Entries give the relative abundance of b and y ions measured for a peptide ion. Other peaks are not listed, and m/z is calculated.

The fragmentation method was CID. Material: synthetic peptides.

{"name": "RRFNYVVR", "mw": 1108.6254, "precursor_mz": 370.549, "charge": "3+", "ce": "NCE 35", "mz_values": [137.597,157.108,175.119,187.132,230.643,268.663,274.187,287.664,313.210,325.685,373.256,399.219,418.730,460.278,468.264,477.269,536.319,650.362,797.430,836.453], "intensity_values": [20,110,559,40,40,50,999,160,210,120,50,20,789,70,939,430,240,50,70,40], "label": ["y2 2+","b2 2+","y1","y3 2+","b3 2+","y4 2+","y2","b4 2+","b2","y5 2+","y3","y6 2+","b6 2+","b3","b7 2+","y7 2+","y4","y5","y6","b6"]}

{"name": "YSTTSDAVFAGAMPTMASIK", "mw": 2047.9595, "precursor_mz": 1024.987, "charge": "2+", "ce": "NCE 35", "mz_values": [347.229,418.266,549.307,650.354,655.257,662.344,726.294,747.407,825.362,849.415,878.447,899.939,949.485,972.431,1006.506,1043.468,1077.543,1100.490,1171.527,1224.612,1302.567,1323.680,1394.717,1509.744,1596.776,1631.708,1702.745,1789.777,1902.861], "intensity_values": [20,30,20,10,30,20,30,639,120,20,470,20,180,100,919,100,509,50,150,999,210,200,100,60,40,20,40,10,20], "label": ["y3","y4","y5","y6","b6","y13 2+","b7","y7","b8","y17 2+","y8","y18 2+","y9","b9","y10","b10","y11","b11","b12","y12","b13","y13","y14","y15","y16","b16","b17","b18","b19"]}

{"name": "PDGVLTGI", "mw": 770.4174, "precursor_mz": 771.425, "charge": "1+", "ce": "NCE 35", "mz_values": [270.108,290.171,369.177,403.255,482.261,502.324,559.345,583.309,640.330,674.372], "intensity_values": [303,76,772,106,999,45,166,893,515,121], "label": ["b3","y3","b4","y4","b5","y5","y6","b6","b7","y7"]}

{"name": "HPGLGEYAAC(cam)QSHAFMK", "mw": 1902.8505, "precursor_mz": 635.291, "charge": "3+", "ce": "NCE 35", "mz_values": [235.119,278.153,425.222,448.717,496.259,504.723,540.242,575.760,591.289,657.292,704.807,720.350,721.813,740.325,750.324,754.352,806.866,813.860,825.389,835.377,848.408,879.380,883.903,896.426,1008.439,1079.476], "intensity_values": [193,35,70,53,88,35,105,35,53,53,35,88,35,53,70,35,123,88,35,999,70,175,771,35,88,35], "label": ["b2","y2","y3","b9 2+","y4","y8 2+","y9 2+","y10 2+","b6","y11 2+","b13 2+","y6","y12 2+","b14 2+","y13 2+","b7","y14 2+","b15 2+","b8","y15 2+","y7","b16 2+","y16 2+","b9","y8","y9"]}

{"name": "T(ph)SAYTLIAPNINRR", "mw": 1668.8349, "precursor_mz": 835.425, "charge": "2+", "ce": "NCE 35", "mz_values": [269.053,331.220,340.090,420.744,445.263,477.286,533.828,558.347,584.352,604.201,665.883,672.390,701.402,744.918,748.369,769.443,840.480,901.407,953.564,1495.730], "intensity_values": [10,10,10,50,20,50,90,30,110,70,120,10,250,999,10,220,60,20,20,10], "label": ["b2","y2","b3","y7 2+","y3","y8 2+","y9 2+","y4","y10 2+","b5","y11 2+","y5","y12 2+","y13 2+","b13 2+","y6","y7","b8","y8","b13"]}

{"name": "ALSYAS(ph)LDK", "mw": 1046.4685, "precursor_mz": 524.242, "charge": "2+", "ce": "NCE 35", "mz_values": [185.128,262.140,272.160,375.224,432.181,435.224,488.723,506.261,542.222,613.259,776.323,786.343,863.355,901.370], "intensity_values": [240,30,90,20,120,30,80,210,70,150,160,10,999,50], "label": ["b2","y2","b3","y3","y7 2+","b4","y8 2+","b5","y4","y5","y6","b7","y7","b8"]}